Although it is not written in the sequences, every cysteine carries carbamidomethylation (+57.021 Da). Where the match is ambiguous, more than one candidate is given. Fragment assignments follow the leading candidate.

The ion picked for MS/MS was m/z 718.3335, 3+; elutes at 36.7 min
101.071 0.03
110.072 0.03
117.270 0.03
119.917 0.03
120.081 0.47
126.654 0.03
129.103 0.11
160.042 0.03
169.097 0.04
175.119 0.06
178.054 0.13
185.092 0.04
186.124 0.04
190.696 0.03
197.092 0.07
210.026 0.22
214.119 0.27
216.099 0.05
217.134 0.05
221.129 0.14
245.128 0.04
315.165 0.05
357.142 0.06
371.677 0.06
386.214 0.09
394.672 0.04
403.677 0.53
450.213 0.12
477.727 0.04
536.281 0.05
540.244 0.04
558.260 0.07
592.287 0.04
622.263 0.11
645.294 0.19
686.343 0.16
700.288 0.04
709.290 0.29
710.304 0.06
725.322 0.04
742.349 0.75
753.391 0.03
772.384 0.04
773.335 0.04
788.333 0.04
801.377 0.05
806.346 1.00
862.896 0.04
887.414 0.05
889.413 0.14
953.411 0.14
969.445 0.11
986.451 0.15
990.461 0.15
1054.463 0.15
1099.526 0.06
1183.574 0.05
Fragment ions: Imm-Q (101.071), Imm-F (120.081), y1 (175.119), internal PS (185.092), a2 (186.124), b2-NH3 (197.092), b2 (214.119), internal NT (216.099), internal FP-CO (217.134), internal FP (245.128), b3 (315.165), internal PSGD (357.142), y7-CH4SO(2+) (371.677), y3-CH4SO (386.214), y7-H2O(2+) (394.672), y7(2+) (403.677), y3 (450.213), b6-H2O (540.244), b6 (558.260), b12-NH3(2+) (592.287), y5 (622.263), y6-CH4SO (645.294), b7 (686.343), y6 (709.290), y13-H2O(2+) (725.322), y7-CH4SO (742.349), y7-H2O (788.333), b8 (801.377), y7 (806.346), y8-CH4SO (889.413), y8 (953.411), b10-NH3 (969.445), b10 (986.451), y9-CH4SO (990.461), y9 (1054.463), b11 (1099.526), b12-NH3 (1183.574)
First choice: VNTDGAKDQGITFPSGDM(ox)QR (secure, 99%)
Modified residues: oxidation on M18
Calculated mass: 2151.9855 Da
Share of listed intensity explained: 83%
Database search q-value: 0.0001
Neutral mass: 2151.979 Da
Order not shown by the fragments: V1-N2, D4-A6, Q9-G10, G16-D17, M18-Q19

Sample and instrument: The digest was prepared with trypsin. Mass spectrometer Q Exactive, fragmentation HCD.